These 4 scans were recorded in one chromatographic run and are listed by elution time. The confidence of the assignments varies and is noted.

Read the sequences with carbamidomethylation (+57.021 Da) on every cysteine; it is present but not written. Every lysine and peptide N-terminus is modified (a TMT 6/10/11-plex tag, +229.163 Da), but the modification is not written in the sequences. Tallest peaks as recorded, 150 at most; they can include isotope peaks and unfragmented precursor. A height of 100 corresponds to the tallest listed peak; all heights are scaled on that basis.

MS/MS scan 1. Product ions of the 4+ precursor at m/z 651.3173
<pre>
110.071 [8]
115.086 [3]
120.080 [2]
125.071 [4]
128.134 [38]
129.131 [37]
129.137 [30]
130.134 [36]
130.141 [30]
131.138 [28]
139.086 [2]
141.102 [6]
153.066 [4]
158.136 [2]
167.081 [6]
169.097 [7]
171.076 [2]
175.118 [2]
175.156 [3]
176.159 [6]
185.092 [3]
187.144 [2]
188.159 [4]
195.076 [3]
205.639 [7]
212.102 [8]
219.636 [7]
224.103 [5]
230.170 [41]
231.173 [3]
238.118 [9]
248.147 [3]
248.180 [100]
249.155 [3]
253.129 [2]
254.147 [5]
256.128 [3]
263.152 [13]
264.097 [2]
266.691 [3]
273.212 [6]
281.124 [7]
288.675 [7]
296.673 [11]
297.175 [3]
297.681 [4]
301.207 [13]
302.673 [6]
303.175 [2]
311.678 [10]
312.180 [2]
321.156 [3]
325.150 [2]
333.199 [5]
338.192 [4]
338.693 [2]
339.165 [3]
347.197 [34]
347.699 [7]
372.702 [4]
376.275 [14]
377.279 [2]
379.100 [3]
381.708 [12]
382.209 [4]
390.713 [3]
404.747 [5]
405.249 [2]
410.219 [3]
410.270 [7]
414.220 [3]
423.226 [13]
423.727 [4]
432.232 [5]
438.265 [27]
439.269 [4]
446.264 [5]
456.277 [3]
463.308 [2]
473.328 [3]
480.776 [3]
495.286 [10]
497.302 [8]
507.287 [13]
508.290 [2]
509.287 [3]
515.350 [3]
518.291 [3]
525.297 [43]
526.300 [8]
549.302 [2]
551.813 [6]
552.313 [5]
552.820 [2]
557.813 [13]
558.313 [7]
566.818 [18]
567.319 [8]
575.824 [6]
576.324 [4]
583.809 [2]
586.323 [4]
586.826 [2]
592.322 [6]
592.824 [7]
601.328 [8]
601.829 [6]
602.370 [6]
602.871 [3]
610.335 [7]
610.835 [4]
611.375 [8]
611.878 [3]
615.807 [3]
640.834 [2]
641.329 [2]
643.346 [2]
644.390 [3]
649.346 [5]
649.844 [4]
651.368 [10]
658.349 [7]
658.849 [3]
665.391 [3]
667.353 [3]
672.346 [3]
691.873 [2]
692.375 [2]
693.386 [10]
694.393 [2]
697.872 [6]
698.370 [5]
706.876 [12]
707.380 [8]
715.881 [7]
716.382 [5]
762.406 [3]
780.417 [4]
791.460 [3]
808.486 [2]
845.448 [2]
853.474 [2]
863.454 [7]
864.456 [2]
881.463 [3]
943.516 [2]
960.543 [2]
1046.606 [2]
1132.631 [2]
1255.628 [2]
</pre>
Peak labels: 376.275 y1, 266.691 y2(2+), 808.486 y4, 404.747 y4(2+), 615.807 y8(2+), 301.207 b1, 438.265 b2, 219.636 b2(2+), 525.297 b3, 263.152 b3(2+), 311.678 b4(2+), 693.386 b5, 347.197 b5(2+), 780.417 b6, 390.713 b6(2+), 515.350 y2-NH3, 644.390 y3-NH3, 791.460 y4-NH3, 446.264 y5-H3PO4(2+), 518.291 y7-H3PO4(2+), 1132.631 y8-H3PO4, 566.818 y8-H3PO4(2+), 610.335 y9-H3PO4(2+), 667.353 y10-H3PO4(2+), 715.881 y11-H3PO4(2+), 507.287 b3-H2O, 254.147 b3-H2O(2+), 302.673 b4-H2O(2+), 338.192 b5-H2O(2+), 762.406 b6-H2O, 381.708 b6-H2O(2+), 863.454 b7-H3PO4, 432.232 b7-H3PO4(2+), 273.212 a1, 410.270 a2, 497.302 a3, 665.391 a5, 141.102 internal PA-CO, 167.081 internal SP-H2O, 169.097 internal PA, 185.092 internal SP, 212.102 internal PN, 238.118 internal SPA-H2O, 256.128 internal SPA, 110.071 Imm-H, 120.080 Imm-F, 230.170 cleaved tag, 128.134 tag reporter, 129.131 tag reporter, 129.137 tag reporter, 130.134 tag reporter, 130.141 tag reporter, 131.138 tag reporter, 231.173 cleaved tag iso1, 303.175 b4-H2O(2+) iso1, 312.180 b4(2+) iso1, 338.693 b5-H2O(2+) iso1, 347.699 b5(2+) iso1, 377.279 y1 iso1, 382.209 b6-H2O(2+) iso1, 405.249 y4(2+) iso1, 439.269 b2 iso1, 508.290 b3-H2O iso1, 526.300 b3 iso1, 567.319 y8-H3PO4(2+) iso1, 610.835 y9-H3PO4(2+) iso1, 694.393 b5 iso1, 716.382 y11-H3PO4(2+) iso1, 864.456 b7-H3PO4 iso1
Top candidate: AHSPAST(ph)LPNSPGST(ph)FERK
Confidence: uncertain
Lower-ranked matches: AHSPAST(ph)LPNSPGS(ph)TFERK - outside chance; AHSPAS(ph)TLPNSPGST(ph)FERK - outside chance
The doubt is over which residue is modified.

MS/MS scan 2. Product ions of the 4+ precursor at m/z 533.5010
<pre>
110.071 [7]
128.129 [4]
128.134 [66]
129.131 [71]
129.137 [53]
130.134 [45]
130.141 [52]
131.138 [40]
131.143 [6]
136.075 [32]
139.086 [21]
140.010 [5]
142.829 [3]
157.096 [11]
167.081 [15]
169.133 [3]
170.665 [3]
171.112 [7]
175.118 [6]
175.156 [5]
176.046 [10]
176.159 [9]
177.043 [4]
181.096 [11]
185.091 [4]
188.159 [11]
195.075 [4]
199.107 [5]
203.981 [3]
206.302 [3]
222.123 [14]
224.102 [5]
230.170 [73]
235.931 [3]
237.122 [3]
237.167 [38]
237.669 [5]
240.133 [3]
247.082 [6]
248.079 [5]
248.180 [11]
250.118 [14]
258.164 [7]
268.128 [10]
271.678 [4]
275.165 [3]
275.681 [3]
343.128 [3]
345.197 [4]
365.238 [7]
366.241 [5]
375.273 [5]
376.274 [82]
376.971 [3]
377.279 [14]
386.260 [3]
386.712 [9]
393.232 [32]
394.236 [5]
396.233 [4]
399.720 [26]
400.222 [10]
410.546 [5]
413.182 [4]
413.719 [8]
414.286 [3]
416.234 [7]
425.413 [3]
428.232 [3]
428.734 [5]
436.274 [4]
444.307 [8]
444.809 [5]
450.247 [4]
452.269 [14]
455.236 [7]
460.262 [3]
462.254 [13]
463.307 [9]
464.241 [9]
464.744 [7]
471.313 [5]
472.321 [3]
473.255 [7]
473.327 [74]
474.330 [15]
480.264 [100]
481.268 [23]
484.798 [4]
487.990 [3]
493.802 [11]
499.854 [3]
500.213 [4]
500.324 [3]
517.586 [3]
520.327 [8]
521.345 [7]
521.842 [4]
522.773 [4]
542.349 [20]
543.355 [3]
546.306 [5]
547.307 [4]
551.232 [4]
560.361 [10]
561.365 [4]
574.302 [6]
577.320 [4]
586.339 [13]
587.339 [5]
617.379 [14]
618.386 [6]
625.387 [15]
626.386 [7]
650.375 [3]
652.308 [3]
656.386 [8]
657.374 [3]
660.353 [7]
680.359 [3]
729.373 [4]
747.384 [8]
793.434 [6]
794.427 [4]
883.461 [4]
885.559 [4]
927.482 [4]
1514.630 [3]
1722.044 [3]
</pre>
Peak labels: 376.274 y1, 473.327 y2, 237.167 y2(2+), 393.232 b1, 480.264 b2, 577.320 b3, 542.349 y3-H3PO4, 271.678 y3-H3PO4(2+), 462.254 b2-H2O, 660.353 b4-H2O, 747.384 b5-H3PO4, 365.238 a1, 452.269 a2, 157.096 internal SP-CO, 167.081 internal SP-H2O, 171.112 internal PT-CO, 181.096 internal PT-H2O, 185.091 internal SP, 199.107 internal PT, 136.075 Imm-Y, 230.170 cleaved tag, 128.129 tag reporter, 128.134 tag reporter, 129.131 tag reporter, 129.137 tag reporter, 130.134 tag reporter, 130.141 tag reporter, 131.138 tag reporter, 131.143 tag reporter, 237.669 y2(2+) iso1, 377.279 y1 iso1, 394.236 b1 iso1, 474.330 y2 iso1, 481.268 b2 iso1, 543.355 y3-H3PO4 iso1
Top candidate: YSPTS(ph)PTYSPTS(ph)PK
Confidence: outside chance
Lower-ranked matches: YSPTS(ph)PTYS(ph)PTSPK - outside chance; YSPTSPTYS(ph)PTS(ph)PK - outside chance; YSPT(ph)SPTYSPTS(ph)PK - outside chance
The doubt is over which residue is modified.

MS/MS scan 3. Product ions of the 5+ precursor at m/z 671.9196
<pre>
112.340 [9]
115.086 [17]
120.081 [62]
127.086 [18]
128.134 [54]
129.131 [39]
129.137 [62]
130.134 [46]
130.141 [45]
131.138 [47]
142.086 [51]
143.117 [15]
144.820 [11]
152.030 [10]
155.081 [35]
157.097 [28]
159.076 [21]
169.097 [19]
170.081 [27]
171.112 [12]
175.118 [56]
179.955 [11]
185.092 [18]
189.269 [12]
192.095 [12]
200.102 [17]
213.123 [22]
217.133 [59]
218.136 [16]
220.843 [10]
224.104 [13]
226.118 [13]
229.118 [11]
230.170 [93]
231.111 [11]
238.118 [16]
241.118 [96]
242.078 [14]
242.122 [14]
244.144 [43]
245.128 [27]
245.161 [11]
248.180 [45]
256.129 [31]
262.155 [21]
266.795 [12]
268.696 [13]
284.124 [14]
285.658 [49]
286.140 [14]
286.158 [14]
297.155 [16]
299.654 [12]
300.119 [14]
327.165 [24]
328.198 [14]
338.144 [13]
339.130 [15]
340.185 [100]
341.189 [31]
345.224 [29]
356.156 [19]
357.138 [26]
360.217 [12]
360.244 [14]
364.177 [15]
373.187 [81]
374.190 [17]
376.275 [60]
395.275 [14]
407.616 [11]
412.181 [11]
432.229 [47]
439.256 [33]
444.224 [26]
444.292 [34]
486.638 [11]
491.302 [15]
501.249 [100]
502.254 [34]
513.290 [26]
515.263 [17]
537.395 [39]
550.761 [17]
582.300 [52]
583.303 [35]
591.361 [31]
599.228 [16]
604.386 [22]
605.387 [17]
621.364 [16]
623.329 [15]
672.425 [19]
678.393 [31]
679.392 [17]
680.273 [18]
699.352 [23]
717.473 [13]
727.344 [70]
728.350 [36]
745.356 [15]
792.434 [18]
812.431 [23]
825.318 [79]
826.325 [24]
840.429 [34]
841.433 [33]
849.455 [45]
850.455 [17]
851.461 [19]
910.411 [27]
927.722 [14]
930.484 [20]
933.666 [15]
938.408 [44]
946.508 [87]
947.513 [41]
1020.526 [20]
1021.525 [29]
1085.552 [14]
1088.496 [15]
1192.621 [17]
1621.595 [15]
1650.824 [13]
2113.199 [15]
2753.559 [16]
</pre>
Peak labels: 175.118 y1, 345.224 y3, 444.292 y4, 591.361 y5, 678.393 y6, 792.434 y7, 849.455 y8, 946.508 y9, 432.229 b2, 599.228 b3, 825.318 b5, 938.408 b6, 328.198 y3-NH3, 501.249 b3-H3PO4, 727.344 b5-H3PO4, 840.429 b6-H3PO4, 910.411 a6, 200.102 internal AAG, 226.118 internal AGP, 286.140 internal DGL, 297.155 internal AAGP, 300.119 internal PSD, 340.185 internal PEI, 356.156 internal SPGN, 357.138 internal GPSD, 373.187 internal PFQ, 444.224 internal PFQA, 515.263 internal PFQAA, 120.081 Imm-F, 230.170 cleaved tag, 128.134 tag reporter, 129.131 tag reporter, 129.137 tag reporter, 130.134 tag reporter, 130.141 tag reporter, 131.138 tag reporter, 341.189 internal PEI iso1, 374.190 internal PFQ iso1, 502.254 b3-H3PO4 iso1, 679.392 y6 iso1, 728.350 b5-H3PO4 iso1, 826.325 b5 iso1, 841.433 b6-H3PO4 iso1, 850.455 y8 iso1, 947.513 y9 iso1
Top candidate: SDS(ph)PEIPFQAAAGPSDGLDASSPGNSFVGLR
Confidence: probable
Residues whose order the peaks leave open: S1-D2, P4-E5, P7-S22, G29-L30

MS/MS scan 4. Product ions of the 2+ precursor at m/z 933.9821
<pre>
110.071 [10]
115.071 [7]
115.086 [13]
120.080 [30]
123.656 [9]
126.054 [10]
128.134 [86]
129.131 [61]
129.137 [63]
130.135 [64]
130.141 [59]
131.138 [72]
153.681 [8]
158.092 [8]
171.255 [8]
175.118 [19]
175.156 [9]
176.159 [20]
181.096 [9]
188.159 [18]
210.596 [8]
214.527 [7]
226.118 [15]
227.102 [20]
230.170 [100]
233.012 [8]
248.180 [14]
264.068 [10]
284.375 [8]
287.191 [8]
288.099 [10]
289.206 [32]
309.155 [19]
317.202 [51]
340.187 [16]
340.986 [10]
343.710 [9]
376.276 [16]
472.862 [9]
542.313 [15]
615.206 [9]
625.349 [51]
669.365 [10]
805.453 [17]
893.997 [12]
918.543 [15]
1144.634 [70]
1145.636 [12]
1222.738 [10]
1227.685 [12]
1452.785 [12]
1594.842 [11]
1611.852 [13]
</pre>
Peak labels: 175.118 y1, 805.453 y7, 918.543 y8, 1144.634 y10, 317.202 b1, 542.313 b3, 158.092 y1-NH3, 1452.785 y13-H3PO4, 625.349 b4-H3PO4, 289.206 a1, 226.118 internal PQ, 227.102 internal PE, 340.187 internal PEL, 120.080 Imm-F, 230.170 cleaved tag, 128.134 tag reporter, 129.131 tag reporter, 129.137 tag reporter, 130.135 tag reporter, 130.141 tag reporter, 131.138 tag reporter, 1145.636 y10 iso1
Top candidate: SPQT(ph)PELVEALAFR
Confidence: probable
Residues whose order the peaks leave open: P2-Q3, P5-E6, V8-F13

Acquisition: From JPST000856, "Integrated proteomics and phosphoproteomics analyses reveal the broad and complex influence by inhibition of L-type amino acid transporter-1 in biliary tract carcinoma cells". The sample was taken from Homo sapiens. Sample details: strain: KKU-213; material: biliary tract cancer cells; extract: IMAC phosphopeptide enrichment. The digest was prepared with trypsin. For these measurements the instrument was Q Exactive.